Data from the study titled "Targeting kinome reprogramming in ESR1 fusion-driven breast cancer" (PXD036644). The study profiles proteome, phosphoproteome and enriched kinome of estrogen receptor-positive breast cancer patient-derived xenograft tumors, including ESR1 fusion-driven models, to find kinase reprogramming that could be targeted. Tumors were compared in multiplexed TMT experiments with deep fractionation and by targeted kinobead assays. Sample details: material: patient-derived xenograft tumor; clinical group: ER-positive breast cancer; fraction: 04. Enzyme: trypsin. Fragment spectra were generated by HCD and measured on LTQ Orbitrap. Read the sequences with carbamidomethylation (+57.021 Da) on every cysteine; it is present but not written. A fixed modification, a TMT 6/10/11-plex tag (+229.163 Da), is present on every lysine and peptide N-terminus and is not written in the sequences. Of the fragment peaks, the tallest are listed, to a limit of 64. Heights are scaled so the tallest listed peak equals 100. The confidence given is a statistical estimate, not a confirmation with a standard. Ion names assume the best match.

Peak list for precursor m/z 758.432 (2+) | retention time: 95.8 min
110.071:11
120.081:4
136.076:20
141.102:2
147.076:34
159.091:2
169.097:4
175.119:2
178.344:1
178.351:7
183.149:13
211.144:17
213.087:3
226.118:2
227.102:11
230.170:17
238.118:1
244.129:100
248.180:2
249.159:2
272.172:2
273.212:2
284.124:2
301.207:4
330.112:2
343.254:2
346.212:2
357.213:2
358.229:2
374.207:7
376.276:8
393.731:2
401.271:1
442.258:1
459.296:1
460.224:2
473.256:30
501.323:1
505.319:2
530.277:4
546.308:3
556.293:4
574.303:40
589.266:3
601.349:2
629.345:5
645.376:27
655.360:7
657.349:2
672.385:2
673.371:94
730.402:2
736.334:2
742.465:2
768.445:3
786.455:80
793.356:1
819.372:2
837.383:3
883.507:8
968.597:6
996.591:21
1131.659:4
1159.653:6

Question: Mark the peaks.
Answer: 147.076: y1, 244.129: y2, 357.213: y3, 301.207: b1, 358.229: b2, 473.256: b3, 574.303: b4, 673.371: b5, 786.455: b6, 883.507: b7, 996.591: b8, 1159.653: b9, 226.118: y2-H2O, 227.102: y2-NH3, 556.293: b4-H2O, 655.360: b5-H2O, 768.445: b6-H2O, 273.212: a1, 546.308: a4, 645.376: a5, 968.597: a8, 1131.659: a9, 183.149: internal IP-CO, 211.144: internal IP, 374.207: internal PLY, 136.076: Imm-Y, 230.170: whole tag

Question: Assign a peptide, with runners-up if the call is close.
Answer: AGDTVIPLYIPQ
Probability correct: 0.99
Other contenders: none

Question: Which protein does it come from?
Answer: Alcohol dehydrogenase class-3 (ADH5, P11766, Homo sapiens), residues 85 to 96 (shared; other genes: 1).

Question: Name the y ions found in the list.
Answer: y1, y2 and y3.

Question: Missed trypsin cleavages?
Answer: None were missed.